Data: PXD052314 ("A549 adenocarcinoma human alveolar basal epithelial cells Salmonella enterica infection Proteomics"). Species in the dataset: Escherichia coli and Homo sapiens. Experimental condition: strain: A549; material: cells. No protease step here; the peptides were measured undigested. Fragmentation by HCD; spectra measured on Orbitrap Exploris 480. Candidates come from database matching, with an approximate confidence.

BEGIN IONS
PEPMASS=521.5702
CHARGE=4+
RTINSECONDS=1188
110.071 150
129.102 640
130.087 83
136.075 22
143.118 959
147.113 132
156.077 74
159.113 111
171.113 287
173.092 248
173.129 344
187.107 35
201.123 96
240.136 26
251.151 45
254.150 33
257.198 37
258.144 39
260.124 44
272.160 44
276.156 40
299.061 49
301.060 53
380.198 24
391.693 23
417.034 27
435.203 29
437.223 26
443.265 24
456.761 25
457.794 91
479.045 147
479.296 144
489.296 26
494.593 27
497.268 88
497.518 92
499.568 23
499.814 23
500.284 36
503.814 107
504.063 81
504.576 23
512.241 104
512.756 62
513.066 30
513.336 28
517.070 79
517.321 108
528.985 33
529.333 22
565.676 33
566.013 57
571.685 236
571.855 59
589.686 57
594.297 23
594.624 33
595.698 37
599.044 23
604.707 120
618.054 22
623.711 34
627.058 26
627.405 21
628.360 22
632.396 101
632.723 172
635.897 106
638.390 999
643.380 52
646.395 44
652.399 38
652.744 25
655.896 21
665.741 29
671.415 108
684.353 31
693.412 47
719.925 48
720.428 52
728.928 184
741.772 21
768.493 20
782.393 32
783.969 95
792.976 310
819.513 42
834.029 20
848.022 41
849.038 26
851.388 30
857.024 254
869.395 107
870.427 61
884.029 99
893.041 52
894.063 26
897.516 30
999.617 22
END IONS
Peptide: AVTVKKADKVEQRKLLEK (very strong)
Theoretical neutral mass: 2082.2525 Da | Intensity explained: 68% | From protein: T-complex protein 1 subunit eta (CCT7, Q99832) | Residues: 140-157 | Residues whose order the peaks leave open: K9-E11, Q12-L15
Assigned peaks: 129.102 y1-H2O | 130.087 y1-NH3 | 143.118 a2 | 147.113 y1 | 171.113 b2 | 173.129 internal-VT-CO | 201.123 internal-VT | 254.150 b3-H2O | 257.198 internal-KK | 258.144 y2-H2O | 272.160 b3 | 276.156 y2 | 443.265 internal-KKAD | 457.794 y7++ | 479.045 y16++++ | 479.296 y16++++ isotope | 503.814 y17++++ | 504.063 y17++++ isotope | 517.070 prec-H2O++++ | 517.321 prec-H2O++++ isotope | 528.985 y13+++ | 565.676 b15+++ | 566.013 b15+++ isotope | 571.685 y14+++ | 604.707 y15+++ | 635.897 y10++ | 638.390 y16+++ | 646.395 b17+++ | 671.415 y17+++ | 693.412 y11++ | 719.925 y12-H2O++ | 720.428 y12-H2O++ isotope | 728.928 y12++ | 783.969 y13-H2O++ | 792.976 y13++ | 848.022 b15++ | 857.024 y14++